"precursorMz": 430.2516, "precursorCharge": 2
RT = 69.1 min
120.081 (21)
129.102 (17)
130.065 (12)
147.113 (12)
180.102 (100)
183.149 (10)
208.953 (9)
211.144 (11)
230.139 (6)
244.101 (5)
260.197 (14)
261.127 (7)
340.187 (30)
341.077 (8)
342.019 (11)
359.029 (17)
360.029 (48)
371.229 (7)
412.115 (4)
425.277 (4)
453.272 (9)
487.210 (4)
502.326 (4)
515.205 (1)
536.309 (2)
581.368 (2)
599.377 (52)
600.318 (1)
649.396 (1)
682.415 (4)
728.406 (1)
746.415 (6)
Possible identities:
- IM(+15.99)PLELK [99%]
Modifications: oxidation on M2
Elemental formula: C39H70N8O11S
Monoisotopic mass: 858.4885 Da
Precursor error: +0.2 ppm
Matched intensity: 38%
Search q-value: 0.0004
Source protein: DNA replication ATP-dependent helicase/nuclease DNA2 (DNA2, P51530)
Residues: 294-300
Order not fixed by the main ion series: L4-E5
Matched peaks:
| m/z | ion |
|---|---|
| 599.377 | y5 |
| 340.187 | int. PLE |
| 129.102 | y1-H2O |
| 260.197 | y2 |
| 147.113 | y1 |
| 453.272 | int. PLEL |
| 261.127 | b2 |
| 371.229 | y3-H2O |
| 746.415 | y6 |
| 682.415 | y6-CH4SO |
| 502.326 | y4 |
| 536.309 | b5-CH4SO |
| 581.368 | y5-H2O |
| 728.406 | y6-H2O |
| 649.396 | b6-CH4SO |

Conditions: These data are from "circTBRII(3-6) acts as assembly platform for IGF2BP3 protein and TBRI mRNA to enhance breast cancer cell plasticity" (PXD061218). Taxonomy: Homo sapiens. Proteins were cut into peptides with trypsin. Acquisition details: instrument Orbitrap Exploris 480, fragmentation HCD.